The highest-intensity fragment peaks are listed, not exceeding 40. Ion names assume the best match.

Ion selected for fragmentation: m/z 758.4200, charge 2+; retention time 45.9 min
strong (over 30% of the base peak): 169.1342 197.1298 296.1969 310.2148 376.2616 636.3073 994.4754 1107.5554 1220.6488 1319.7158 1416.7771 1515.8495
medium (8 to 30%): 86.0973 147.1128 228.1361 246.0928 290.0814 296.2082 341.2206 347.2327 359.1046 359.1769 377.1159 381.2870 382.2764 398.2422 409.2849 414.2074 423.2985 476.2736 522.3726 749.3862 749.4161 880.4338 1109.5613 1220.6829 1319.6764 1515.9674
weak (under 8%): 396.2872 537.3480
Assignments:
147.11: y1+ +K
347.23: y3+ +SL
476.27: y4+ +E
636.31: y5+ +C(+57.02)
749.39: y6+ +I
880.43: y7+ +M
994.48: y8+ +N
1107.56: y9+ +L
1220.65: y10+ +L
1319.72: y11+ +V
1416.78: y12+ +P
197.13: b2+ +VP
296.20: b3+ +V
409.28: b4+ +L
522.37: b5+ +L
169.13: a2+
381.29: a4+
749.42: precursor-H2O++
228.14: internal LN
246.09: internal NM
290.08: internal C(+57.02)E
310.21: internal PVL
341.22: internal LLN
359.10: internal C(+57.02)ES-H2O
359.18: internal LNM
377.12: internal C(+57.02)ES
423.30: internal PVLL
86.10: immonium L/I
Top candidate: VPVLLNMIC(+57.02)ESLK
Match probability: 99%
Mass error: +3.6 ppm; Neutral mass: 1514.825 Da

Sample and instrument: Sample from Schistosoma haematobium. First in-depth proteomic characterisation of Schistosoma haematobium extracts that interact with the host: adult excretory/secretory products, adult tegument, egg excretory/secretory products and soluble egg antigens. Adult ES, tegument and egg ES were fractionated by OFFGEL electrophoresis into 24 fractions per replicate, while soluble egg antigen samples were digested in solution; numbers of replicates differ between extracts. Sample conditions: run type: fraction series; strain: Egyptian strain; extract: OFFGEL fraction, trypsin digest; fraction: 11. The proteins underwent trypsin digestion. Instrument: TripleTOF 5600.